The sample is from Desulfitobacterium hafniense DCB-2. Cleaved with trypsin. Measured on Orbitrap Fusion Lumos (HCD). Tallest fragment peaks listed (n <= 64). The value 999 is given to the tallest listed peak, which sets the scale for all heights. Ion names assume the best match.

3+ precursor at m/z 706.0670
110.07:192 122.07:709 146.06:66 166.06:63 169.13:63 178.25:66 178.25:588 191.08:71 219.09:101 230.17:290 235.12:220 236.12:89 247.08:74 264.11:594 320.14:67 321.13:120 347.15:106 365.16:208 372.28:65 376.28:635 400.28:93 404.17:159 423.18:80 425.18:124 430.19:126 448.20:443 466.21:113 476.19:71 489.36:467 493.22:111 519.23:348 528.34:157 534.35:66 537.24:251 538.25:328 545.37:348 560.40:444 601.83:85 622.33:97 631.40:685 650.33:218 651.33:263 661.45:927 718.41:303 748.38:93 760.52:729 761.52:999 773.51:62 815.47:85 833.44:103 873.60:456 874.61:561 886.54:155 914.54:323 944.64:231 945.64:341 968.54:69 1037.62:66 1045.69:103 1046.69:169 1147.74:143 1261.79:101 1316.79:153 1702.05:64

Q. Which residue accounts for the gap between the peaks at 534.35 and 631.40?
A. The gap amounts to 97.05; the matching residue is proline (P) at residue mass 97.05.

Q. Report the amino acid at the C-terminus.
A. Lysine, written K.

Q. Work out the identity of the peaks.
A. y1 +K[+229.1629] 376.28 | y3 +GT 534.35 | y4 +P 631.40 | y7 +AEH 968.54 | y9^2+ +PH 601.83 | b2 +[+229.1629]-GL 400.28 | b3 +Q 528.34 | b4 +W[+3.9949] 718.41 | b5 +P 815.47 | b6 +V 914.54 | a2 372.28 | a6 886.54 | H immonium 110.07 | tag ion 230.17

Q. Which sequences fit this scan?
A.
1) [+229.1629]-GLQW[+3.9949]PVPHAEHPGTK[+229.1629], high, 90%

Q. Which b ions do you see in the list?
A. b2, b3, b4, b5 and b6.

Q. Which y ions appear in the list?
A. y1, y3, y4, y7 and y9.

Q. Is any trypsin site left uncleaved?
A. None present.